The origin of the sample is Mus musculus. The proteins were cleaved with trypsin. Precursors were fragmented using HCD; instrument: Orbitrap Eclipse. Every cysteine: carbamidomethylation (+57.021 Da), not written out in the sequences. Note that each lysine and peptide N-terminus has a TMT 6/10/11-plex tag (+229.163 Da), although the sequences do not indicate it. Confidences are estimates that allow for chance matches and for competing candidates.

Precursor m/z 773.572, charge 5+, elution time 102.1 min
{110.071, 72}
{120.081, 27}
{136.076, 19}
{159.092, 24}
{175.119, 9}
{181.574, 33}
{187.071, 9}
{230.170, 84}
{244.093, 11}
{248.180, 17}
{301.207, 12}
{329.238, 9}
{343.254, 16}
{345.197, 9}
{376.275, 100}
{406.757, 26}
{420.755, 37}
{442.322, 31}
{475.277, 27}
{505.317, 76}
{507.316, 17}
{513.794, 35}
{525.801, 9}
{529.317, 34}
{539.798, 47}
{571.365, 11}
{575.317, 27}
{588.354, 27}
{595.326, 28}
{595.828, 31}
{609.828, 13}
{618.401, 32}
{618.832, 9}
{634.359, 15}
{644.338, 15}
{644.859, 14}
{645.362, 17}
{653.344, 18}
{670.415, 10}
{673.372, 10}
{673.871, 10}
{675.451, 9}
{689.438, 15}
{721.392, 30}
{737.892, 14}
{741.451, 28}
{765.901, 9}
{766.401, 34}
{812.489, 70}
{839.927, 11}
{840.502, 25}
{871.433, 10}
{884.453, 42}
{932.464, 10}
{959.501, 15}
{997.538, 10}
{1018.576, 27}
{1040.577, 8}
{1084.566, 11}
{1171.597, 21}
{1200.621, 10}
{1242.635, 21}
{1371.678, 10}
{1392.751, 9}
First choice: RAFVHWYVGEGM(ox)EEGEFSEAREDM(ox)AALEK
Confidence: high
Mods: oxidation on M12 and oxidation on M24 | Calculated mass: 3862.8337 Da | Neutral mass: 3862.824 Da | Order taken from the database: R1-H5, E13-E16, F17-A25
Peak assignments: {"imm H": 110.071, "imm F": 120.081, "imm Y": 136.076, "imm W": 159.092, "intact tag": 230.170, "GEG internal": 244.093, "y1": 376.275, "b5(2+)": 420.755, "y2": 505.317, "b6(2+)": 513.794, "b7(2+)": 595.326, "b7(2+) M+1": 595.828, "y3": 618.401, "b8(2+)": 644.859, "b8(2+) M+1": 645.362, "b9(2+)": 673.372, "b9(2+) M+1": 673.871, "y4": 689.438, "b10(2+)": 737.892, "b11(2+)": 766.401, "b12(2+)": 839.927, "b5": 840.502, "y13(2+)": 871.433}